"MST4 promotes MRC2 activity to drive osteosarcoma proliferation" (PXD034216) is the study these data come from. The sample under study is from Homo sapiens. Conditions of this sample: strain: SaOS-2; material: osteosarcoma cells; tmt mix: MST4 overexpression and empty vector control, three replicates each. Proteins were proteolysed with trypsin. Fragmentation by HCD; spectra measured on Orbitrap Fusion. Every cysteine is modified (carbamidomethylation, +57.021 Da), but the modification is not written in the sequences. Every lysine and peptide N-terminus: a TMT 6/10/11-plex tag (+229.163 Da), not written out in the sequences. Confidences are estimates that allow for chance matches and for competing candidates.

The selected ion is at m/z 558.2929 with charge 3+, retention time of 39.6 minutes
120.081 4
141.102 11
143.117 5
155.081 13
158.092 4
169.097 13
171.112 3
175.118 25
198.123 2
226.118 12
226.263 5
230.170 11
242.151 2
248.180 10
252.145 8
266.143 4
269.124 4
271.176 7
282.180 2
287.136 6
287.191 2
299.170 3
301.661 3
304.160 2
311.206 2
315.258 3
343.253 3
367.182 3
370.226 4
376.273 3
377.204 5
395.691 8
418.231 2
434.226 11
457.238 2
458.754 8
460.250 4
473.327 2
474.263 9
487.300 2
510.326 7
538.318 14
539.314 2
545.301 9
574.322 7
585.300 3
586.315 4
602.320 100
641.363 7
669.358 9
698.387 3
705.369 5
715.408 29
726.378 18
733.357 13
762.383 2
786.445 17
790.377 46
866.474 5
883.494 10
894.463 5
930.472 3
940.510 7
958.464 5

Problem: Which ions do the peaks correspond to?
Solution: y(1) +R at 175.12, y(2) +E at 304.16, y(4) +GI at 474.26, y(5) +A at 545.30, y(6)^2 +G at 301.66, y(7) +L at 715.41, y(8) +A at 786.45, y(9) +P at 883.49, y(10) +G at 940.51, b(1) +M(+15.99) at 377.20, b(2) +G at 434.23, b(4) +PA at 602.32, b(5) +M at 733.36, b(6) +G at 790.38, b(8) +PA at 958.46, y(1)-17 at 158.09, y(2)-17 at 287.14, y(4)-17 at 457.24, y(6)-17 at 585.30, y(7)-17 at 698.39, y(9)-17 at 866.47, b(2)-64 at 370.23, b(4)-64 at 538.32, b(5)-64 at 669.36, b(6)-64 at 726.38, b(8)-64 at 894.46, a(4) at 574.32, a(6) at 762.38, a(8) at 930.47, int(PA-28) at 141.10, int(LG-28) at 143.12, int(GP) at 155.08, int(PA) at 169.10, int(LG) at 171.11, int(GPA) at 226.12, int(ALG) at 242.15, int(PAL) at 282.18, int(LGAG) at 299.17, whole tag at 230.17

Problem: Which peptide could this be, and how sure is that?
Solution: M(+15.99)GPAMGPALGAGIER (0.95)

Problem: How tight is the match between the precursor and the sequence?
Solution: The m/z should be 558.2953 in theory, so the error is -4.2 ppm.

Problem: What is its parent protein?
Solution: Heterogeneous nuclear ribonucleoprotein M (HNRNPM, P52272), residues 592 to 606.